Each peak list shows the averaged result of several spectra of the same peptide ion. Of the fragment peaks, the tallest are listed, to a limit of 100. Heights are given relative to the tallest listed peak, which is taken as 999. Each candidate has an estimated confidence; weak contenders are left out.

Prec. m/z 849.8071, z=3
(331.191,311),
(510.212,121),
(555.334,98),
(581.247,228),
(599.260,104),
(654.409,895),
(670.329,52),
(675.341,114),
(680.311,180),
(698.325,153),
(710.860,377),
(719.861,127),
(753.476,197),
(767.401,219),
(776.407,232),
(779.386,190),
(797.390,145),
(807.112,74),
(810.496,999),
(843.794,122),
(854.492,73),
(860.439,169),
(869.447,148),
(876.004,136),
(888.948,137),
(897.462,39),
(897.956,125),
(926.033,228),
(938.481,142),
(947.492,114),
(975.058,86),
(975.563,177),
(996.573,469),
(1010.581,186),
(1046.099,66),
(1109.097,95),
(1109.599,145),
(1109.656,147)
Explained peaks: 331.191 y3; 654.409 y6; 753.476 y7; 810.496 y8; 996.573 y9; 1109.656 y10; 555.334 y10++; 876.004 y16++; 975.058 y18++; 1010.581 y19++; 1046.099 y20++; 599.260 b6; 698.325 b7; 797.390 b8; 719.861 b14++; 776.407 b15++; 869.447 b16++; 897.956 b17++; 947.492 b18++; 1109.097 b21++; 510.212 b5-H2O; 581.247 b6-H2O; 680.311 b7-H2O; 779.386 b8-H2O; 675.341 b13-H2O++; 710.860 b14-H2O++; 767.401 b15-H2O++; 860.439 b16-H2O++; 888.948 b17-H2O++; 938.481 b18-H2O++; 670.329 a7; 843.794 precursor-H2O+++; 975.563 y18++ 13C; 1109.599 b21++ 13C
Interpretation: EPETAAVVVDKDIALWGVPLLPSK - 90%
Modifications: none | Chemical formula: C118H191N27O35 | Theoretical neutral mass: 2546.3996 Da

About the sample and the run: Species: Zea mays. How were the ions fragmented? By CID.